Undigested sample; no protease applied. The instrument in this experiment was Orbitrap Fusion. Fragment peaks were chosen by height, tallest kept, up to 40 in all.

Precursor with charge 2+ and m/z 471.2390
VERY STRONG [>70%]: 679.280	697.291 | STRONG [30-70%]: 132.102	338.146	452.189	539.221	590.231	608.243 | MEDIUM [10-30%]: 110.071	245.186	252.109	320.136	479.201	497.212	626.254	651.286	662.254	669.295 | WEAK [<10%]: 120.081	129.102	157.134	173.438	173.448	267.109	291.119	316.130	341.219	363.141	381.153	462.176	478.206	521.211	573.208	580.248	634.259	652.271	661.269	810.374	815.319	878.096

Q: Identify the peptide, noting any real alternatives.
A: {"AEHNSSALL": 0.99}

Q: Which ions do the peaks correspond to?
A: 110.071 (immonium H), 132.102 (y1), 245.186 (y2), 252.109 (HN internal), 267.109 (EH internal), 320.136 (b3-H2O), 338.146 (b3), 363.141 (EHN-H2O internal), 381.153 (EHN internal), 452.189 (b4), 521.211 (b5-H2O), 539.221 (b5), 608.243 (b6-H2O), 626.254 (b6), 669.295 (a7), 679.280 (b7-H2O), 697.291 (b7), 810.374 (b8)

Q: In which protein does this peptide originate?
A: A-kinase anchor protein 13 (AKAP13, Q12802), residues 1035 to 1043.